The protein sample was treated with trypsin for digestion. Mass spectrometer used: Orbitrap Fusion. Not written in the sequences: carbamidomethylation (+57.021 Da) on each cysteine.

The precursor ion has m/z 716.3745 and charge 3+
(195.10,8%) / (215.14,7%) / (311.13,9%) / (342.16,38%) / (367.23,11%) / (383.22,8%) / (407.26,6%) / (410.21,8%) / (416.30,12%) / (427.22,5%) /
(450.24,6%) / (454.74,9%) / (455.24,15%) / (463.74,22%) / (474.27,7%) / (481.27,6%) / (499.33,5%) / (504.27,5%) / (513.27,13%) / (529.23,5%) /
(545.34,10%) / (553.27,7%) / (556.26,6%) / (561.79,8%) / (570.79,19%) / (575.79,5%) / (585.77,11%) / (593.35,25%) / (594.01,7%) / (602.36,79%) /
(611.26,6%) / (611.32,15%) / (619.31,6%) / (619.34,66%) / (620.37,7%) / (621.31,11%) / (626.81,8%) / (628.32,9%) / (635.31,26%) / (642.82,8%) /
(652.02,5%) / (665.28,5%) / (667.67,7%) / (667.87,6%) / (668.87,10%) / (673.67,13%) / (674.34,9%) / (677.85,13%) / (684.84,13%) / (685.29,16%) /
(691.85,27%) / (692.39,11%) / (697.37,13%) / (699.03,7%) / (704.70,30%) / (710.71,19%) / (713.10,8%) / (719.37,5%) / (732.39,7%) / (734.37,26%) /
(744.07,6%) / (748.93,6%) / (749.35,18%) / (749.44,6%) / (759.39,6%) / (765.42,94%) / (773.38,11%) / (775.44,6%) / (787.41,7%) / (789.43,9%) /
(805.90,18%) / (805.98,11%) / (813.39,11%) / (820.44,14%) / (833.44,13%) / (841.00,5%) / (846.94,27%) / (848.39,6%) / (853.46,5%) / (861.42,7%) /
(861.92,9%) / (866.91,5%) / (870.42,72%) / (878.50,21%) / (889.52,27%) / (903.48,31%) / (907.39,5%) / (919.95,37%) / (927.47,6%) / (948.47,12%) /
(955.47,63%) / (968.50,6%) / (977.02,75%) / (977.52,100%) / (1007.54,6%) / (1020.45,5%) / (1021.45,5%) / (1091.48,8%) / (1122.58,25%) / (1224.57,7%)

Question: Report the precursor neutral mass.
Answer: 2146.102 Da; that is (m/z − 1.00728) times 3.

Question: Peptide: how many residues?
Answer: A total of 18 residues.

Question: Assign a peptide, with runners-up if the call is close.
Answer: GHFLDDKLVDELYGEIRK
Confidence: firm, 99%

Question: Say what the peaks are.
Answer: 416.30 is y3 +IRK, 545.34 is y4 +E, 602.36 is y5 +G, 765.42 is y6 +Y, 383.22 is y6++, 878.50 is y7 +L, 1007.54 is y8 +E, 504.27 is y8++, 1122.58 is y9 +D, 561.79 is y9++, 611.32 is y10++ +V, 667.87 is y11++ +L, 789.43 is y13++ +DK, 846.94 is y14++ +D, 903.48 is y15++ +L, 977.02 is y16++ +F, 697.37 is y17+++ +H, 342.16 is b3 +GHF, 455.24 is b4 +L, 685.29 is b6 +DD, 813.39 is b7 +K, 463.74 is b8++ +L, 513.27 is b9++ +V, 570.79 is b10++ +D, 635.31 is b11++ +E, 691.85 is b12++ +L, 773.38 is b13++ +Y, 968.50 is y16-NH3++, 454.74 is b8-H2O++, 710.71 is precursor-NH3+++, 977.52 is y16++ isotope